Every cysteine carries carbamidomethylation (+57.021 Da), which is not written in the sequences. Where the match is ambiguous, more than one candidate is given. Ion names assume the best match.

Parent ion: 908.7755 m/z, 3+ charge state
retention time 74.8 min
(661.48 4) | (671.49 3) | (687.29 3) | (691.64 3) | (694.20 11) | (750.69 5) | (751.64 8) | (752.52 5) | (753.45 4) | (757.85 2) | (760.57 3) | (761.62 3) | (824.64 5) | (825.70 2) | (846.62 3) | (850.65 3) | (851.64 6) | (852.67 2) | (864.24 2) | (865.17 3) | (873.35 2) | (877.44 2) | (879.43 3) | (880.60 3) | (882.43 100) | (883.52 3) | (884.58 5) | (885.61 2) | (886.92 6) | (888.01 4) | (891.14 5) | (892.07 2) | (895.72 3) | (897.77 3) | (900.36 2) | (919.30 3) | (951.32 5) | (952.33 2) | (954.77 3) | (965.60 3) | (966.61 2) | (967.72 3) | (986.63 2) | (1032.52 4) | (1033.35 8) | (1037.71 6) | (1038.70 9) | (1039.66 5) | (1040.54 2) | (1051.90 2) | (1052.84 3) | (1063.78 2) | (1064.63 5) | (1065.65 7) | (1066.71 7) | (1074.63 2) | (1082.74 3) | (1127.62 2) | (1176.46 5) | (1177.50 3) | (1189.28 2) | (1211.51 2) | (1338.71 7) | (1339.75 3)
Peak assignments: no assignments
Suggested sequence: unknown

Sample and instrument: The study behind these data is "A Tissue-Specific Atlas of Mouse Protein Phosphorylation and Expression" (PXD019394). Sample source (organism): Mus musculus. The sample: run type: fraction series; material: brain; extract: whole proteome, in-gel tryptic digest; fraction: 11. Proteolysis was carried out with trypsin. The instrument in this experiment was LTQ Orbitrap; ions were fragmented by CID. Fragment masses are of low resolution, good to about 0.5 m/z.